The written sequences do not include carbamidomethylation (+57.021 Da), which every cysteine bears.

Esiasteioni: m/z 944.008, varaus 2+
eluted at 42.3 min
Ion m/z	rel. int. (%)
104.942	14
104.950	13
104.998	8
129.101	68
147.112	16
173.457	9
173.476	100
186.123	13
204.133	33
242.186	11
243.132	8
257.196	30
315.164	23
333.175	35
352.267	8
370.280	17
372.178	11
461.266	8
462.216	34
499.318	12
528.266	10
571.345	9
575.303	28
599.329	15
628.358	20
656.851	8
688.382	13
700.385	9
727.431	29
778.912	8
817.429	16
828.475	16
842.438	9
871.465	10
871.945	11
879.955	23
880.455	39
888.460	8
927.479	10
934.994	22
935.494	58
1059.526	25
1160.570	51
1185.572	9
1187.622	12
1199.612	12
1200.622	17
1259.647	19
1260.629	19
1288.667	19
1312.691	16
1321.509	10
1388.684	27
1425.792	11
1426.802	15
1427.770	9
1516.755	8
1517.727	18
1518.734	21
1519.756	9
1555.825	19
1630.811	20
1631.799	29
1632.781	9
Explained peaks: y1 147.11; y2 204.13; y3 333.18; y4 462.22; y5 575.30; y6 688.38; y7 817.43; y8 888.46; y10 1059.53; y11 1160.57; y12 1259.65; y13 1388.68; y14 1517.73; y15 1630.81; y16 2+ 879.96; b2 257.20; b3 370.28; b4 499.32; b5 628.36; b6 727.43; b7 828.48; b11 1199.61; b12 1312.69; b12 2+ 656.85; b13 1425.79; b15 2+ 842.44; y1-H2O 129.10; y2-H2O 186.12; y3-H2O 315.16; b3-H2O 352.27; p-H2O 2+ 934.99; p-NH3 2+ 935.49; KL internal 242.19; LE internal 243.13; y16 2+ iso1 880.46; b11 iso1 1200.62; b13 iso1 1426.80; y14 iso1 1518.73
Best match: KKLEEVTGNAELLEEGK, probability 0.99
Mods: none; Monoisotopic mass: 1885.9997 Da; Matched intensity: 68%; Protein match: Myosin-11-like isoform X1 (ROHU_015601, A0A498NNZ3); Protein positions: 1254-1270; Species: Labeo rohita; Order taken from the database: G8-N9

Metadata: Sample source (organism): Labeo rohita. Experimental condition: material: intestine tissue; treatment: vehicle (PBS injection); time: 48 hours post infection. The digestion used trypsin. Acquisition details: instrument Orbitrap Fusion, fragmentation HCD.